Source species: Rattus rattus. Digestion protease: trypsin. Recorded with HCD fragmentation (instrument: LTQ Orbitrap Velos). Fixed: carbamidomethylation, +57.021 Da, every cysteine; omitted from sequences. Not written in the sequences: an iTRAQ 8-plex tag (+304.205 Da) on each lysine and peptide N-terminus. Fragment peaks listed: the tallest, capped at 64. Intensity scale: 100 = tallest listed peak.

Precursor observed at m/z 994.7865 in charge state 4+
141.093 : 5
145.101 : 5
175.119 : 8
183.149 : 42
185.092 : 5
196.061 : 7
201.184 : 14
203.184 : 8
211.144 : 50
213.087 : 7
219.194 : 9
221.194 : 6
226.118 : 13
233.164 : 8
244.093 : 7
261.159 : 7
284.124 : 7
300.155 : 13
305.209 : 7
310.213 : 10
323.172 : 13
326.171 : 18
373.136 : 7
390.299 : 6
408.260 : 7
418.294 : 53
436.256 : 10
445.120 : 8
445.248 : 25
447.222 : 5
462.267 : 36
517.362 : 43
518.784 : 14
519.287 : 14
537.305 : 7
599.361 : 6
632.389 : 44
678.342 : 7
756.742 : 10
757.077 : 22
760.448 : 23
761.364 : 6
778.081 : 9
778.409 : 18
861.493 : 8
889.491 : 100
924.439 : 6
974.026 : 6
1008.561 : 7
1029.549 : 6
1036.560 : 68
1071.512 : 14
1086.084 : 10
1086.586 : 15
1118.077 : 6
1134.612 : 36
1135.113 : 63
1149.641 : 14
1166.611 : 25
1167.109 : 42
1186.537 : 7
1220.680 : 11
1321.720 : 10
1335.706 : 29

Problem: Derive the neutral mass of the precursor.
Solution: 3975.117 Da, where the mass equals 4 times (m/z − 1.00728).

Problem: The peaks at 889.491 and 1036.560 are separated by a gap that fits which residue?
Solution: The residue mass of phenylalanine (F) is 147.068, which matches the gap of 147.069.

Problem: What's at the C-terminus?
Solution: R, arginine.

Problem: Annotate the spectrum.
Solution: y1+ at 175.119 | y4+ at 462.267 | y6+ at 678.342 | y16++ at 1118.077 | y17++ at 1166.611 | y17+++ at 778.081 | b1+ at 418.294 | b2+ at 517.362 | b3+ at 632.389 | b4+ at 760.448 | b5+ at 889.491 | b6+ at 1036.560 | b7+ at 1149.641 | b8+ at 1220.680 | b9+ at 1335.706 | y8-CH4SO+ at 924.439 | y9-CH4SO+ at 1071.512 | y10-CH4SO+ at 1186.537 | y16-CH4SO++ at 1086.084 | y17-CH4SO++ at 1134.612 | a1+ at 390.299 | a5+ at 861.493 | a6+ at 1008.561 | PL-CO internal at 183.149 | DP-CO internal at 185.092 | PL internal at 211.144 | DP internal at 213.087 | PQ internal at 226.118 | FL-CO internal at 233.164 | DQ internal at 244.093 | FL internal at 261.159 | ADP internal at 284.124 | LAD internal at 300.155 | PLV internal at 310.213 | PPQ internal at 323.172 | DPL internal at 326.171 | DQE internal at 373.136 | PPQL internal at 436.256 | FLAD internal at 447.222 | PPQLT internal at 537.305 | cleaved tag at 305.209 | y17+++ isotope at 778.409 | y16-CH4SO++ isotope at 1086.586 | y17-CH4SO++ isotope at 1135.113 | y17++ isotope at 1167.109

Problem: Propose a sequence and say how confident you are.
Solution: LVDQEFLADPLVPPQLTIKDFYM(ox)TDSISR (near certain)

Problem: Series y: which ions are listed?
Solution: y1, y4, y6, y16 and y17.

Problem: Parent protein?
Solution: NADH-ubiquinone oxidoreductase 75 kDa subunit, mitochondrial (Ndufs1, Q66HF1, Rattus norvegicus), residues 674 to 702.

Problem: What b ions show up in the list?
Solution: b1, b2, b3, b4, b5, b6, b7, b8 and b9.

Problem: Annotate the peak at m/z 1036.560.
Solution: The ion at m/z 1036.560 is b6+, corresponding to the first 6 residues (LVDQEF), charge 1+.